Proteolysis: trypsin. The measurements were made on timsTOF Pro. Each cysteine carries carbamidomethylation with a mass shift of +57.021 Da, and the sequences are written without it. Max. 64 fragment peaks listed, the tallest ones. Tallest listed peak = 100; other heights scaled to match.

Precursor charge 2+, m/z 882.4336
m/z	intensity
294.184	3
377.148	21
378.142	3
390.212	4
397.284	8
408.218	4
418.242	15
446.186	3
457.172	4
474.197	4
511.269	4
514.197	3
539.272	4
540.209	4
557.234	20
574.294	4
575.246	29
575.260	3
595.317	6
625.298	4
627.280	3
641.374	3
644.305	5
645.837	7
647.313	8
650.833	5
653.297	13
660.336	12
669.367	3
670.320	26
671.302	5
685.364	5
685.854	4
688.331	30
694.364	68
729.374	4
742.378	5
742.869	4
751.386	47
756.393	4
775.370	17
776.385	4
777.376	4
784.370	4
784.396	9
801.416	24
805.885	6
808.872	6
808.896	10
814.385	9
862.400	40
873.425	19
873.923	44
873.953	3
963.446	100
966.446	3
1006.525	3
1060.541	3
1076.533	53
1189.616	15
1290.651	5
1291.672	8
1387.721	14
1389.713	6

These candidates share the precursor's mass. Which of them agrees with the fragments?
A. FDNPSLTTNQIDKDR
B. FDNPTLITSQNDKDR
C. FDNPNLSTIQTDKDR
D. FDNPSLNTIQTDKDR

Answer: B

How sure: confident
Explained peaks: y(8)+ at 963.446, y(12)++ at 694.364, y(9)+ at 1076.533, y(13)++ at 751.386, p-NH3++ at 873.923, y(7)+ at 862.400, b(6)+ at 688.331, b(5)+ at 575.246, b(6)-H2O+ at 670.320, b(7)+ at 801.416, b(3)+ at 377.148, b(5)-H2O+ at 557.234, p-H2O++ at 873.425, y(6)+ at 775.370, y(3)+ at 418.242, y(10)+ at 1189.616, y(12)+ at 1387.721, a(6)+ at 660.336, y(14)++ at 808.896, b(7)-NH3+ at 784.396, y(5)+ at 647.313, y(11)++ at 645.837, y(10)++ at 595.317, y(13)-H2O++ at 742.378, y(12)-H2O++ at 685.364, b(6)-NH3+ at 671.302, y(13)-NH3++ at 742.869, y(12)-NH3++ at 685.854, b(4)+ at 474.197, b(4)-NH3+ at 457.172